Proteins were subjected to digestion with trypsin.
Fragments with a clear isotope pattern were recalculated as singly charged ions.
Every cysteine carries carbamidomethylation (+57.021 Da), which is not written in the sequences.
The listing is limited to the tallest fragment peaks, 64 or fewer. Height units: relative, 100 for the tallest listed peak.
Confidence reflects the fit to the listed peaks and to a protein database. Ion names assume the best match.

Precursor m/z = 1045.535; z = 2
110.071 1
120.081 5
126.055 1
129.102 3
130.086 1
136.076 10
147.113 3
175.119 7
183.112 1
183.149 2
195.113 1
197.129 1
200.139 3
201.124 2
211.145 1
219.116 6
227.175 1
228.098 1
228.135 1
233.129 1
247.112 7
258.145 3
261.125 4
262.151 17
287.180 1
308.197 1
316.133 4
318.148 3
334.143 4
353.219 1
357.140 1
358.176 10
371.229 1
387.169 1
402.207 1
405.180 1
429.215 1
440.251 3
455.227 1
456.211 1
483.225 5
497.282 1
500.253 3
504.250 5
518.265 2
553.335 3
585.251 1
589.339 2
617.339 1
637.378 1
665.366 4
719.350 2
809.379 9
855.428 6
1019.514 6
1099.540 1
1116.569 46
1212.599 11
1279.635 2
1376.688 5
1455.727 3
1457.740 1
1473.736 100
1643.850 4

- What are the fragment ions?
  immonium Y (136.076) | y1 (175.119) | b2-CH4SO (183.112) | int. LP-CO (183.149) | int. PP (195.113) | int. SL (201.124) | int. LP (211.145) | a2 (219.116) | int. PY-CO (233.129) | b2 (247.112) | int. SLG (258.145) | int. PY (261.125) | y2 (262.151) | int. LPP (308.197) | b3-H2O (316.133) | b3 (334.143) | int. PPY (358.176) | int. SLGL (371.229) | b4-H2O (429.215) | b5-CH4SO (440.251) | int. PPYP (455.227) | b5 (504.250) | b6-CH4SO (553.335) | a6 (589.339) | b6 (617.339) | int. PPYPPL (665.366) | y7 (809.379) | y9 (1019.514) | y10-NH3 (1099.540) | y10 (1116.569) | y11 (1279.635) | y12 (1376.688) | y13-H2O (1455.727) | y13 (1473.736) | y15 (1643.850)

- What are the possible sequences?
  M(ox)VSLGLPPYPPLPATYDSR [0.99]

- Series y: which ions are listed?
  y1, y2, y7, y9, y10, y11, y12, y13 and y15.